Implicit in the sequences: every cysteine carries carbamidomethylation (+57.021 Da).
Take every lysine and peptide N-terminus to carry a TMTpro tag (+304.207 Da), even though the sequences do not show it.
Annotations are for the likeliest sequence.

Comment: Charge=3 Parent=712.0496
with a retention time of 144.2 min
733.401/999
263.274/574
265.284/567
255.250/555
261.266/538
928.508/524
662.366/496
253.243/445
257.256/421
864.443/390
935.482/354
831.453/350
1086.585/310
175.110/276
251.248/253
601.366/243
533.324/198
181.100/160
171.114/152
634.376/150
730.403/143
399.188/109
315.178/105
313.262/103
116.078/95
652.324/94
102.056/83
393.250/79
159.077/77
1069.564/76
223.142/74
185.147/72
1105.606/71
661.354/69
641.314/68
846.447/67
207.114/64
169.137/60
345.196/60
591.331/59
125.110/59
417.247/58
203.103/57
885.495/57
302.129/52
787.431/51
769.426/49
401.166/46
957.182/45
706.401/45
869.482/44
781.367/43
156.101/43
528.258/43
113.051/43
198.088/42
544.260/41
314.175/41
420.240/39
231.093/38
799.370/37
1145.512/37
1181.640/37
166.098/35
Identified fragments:
417.247  y3
601.366  y5
730.403  y6
831.453  y7
928.508  y8
1086.585  y10
420.240  b1
533.324  b2
662.366  b3
733.401  b4
864.443  b5
935.482  b6
1181.640  y11-H2O
591.331  y11-H2O++
634.376  a3
159.077  internal GT
171.114  internal LG
399.188  internal PTEA
641.314  internal PTEAIE
102.056  imm. E
Putative IDs:
- DLEAMALGTPTEAIEIR, probability 99%
Elemental formula: C86[13C]7H157N21[15N]2O31S
Calculated mass: 2133.1312 Da
Mass error: -2.0 ppm
Matched intensity: 45%
Cleavages seen: 12 of 16
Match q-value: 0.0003
Order taken from the database: G8-T9, A13-I14, E15-R17

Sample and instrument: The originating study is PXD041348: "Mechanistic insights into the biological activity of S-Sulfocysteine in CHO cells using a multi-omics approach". The sample was taken from Cricetulus griseus. The sample: run type: fraction series; strain: CHO-K1 GS; material: cells; extract: tryptic peptides, high pH reversed-phase fraction; fraction: fraction 2. The proteins had been digested by trypsin. Recorded on timsTOF Pro.